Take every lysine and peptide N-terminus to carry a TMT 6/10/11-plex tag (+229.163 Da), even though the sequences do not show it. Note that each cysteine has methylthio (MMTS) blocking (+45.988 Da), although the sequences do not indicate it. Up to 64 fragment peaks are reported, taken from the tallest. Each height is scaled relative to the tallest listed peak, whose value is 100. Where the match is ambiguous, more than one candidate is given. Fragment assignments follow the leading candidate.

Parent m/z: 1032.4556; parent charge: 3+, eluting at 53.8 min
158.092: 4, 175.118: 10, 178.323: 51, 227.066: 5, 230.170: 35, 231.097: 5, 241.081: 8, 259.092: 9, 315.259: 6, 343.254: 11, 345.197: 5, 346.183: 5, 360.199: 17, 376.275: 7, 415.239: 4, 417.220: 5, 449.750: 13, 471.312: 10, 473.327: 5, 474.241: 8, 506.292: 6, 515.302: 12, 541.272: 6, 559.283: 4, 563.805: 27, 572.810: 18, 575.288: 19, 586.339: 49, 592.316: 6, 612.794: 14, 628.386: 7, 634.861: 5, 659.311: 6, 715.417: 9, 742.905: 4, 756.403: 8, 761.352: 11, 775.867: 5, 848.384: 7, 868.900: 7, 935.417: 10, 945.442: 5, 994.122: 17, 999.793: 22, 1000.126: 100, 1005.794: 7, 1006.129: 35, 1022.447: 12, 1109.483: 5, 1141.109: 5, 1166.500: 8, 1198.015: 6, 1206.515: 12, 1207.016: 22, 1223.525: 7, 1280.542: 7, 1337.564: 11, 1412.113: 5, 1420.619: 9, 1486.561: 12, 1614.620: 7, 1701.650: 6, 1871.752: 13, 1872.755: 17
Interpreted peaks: 158.092 y1-NH3, 175.118 y1, 230.170 tag ion, 231.097 internal-ET, 315.259 a1, 343.254 b1, 346.183 y4, 415.239 b5²⁺, 417.220 y5, 449.750 b6-H3PO4²⁺, 471.312 b2, 474.241 y6, 506.292 b7-H3PO4²⁺, 563.805 b8-H3PO4²⁺, 575.288 y7, 586.339 b3, 592.316 b9-H3PO4²⁺, 612.794 b8²⁺, 756.403 b13-H3PO4²⁺, 761.352 y9, 848.384 y10, 935.417 y11, 999.793 parent-H3PO4³⁺, 1022.447 y12, 1109.483 y13, 1166.500 y14, 1223.525 y15, 1280.542 y16, 1337.564 y17, 1412.113 b30-H3PO4²⁺, 1486.561 y18, 1614.620 y20, 1701.650 y21, 1871.752 y23, 1872.755 y23 M+1
Match: LQDSRS(+79.97)LDGLSGACGGGGSSSSGETGAGGGR
Assignment confidence: 85%
Modifications: phosphorylation on S6; Molecular formula: C113[13C]4H197N39[15N]O52PS2; Theoretical neutral mass: 3094.3284 Da; Error: +5.3 ppm; Bonds covered: 22 of 30; From protein: BLOC-1-related complex subunit 6 (Borcs6, Q9D6W8); Taxon: Mus musculus; Observed mass: 3094.345 Da; Order not shown by the fragments: S4-R5, S6-D8, G9-L10, G12-A13, G23-E24

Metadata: The material is from Mus musculus. Enzyme used for proteolysis: trypsin. The instrument used was Orbitrap Fusion Lumos.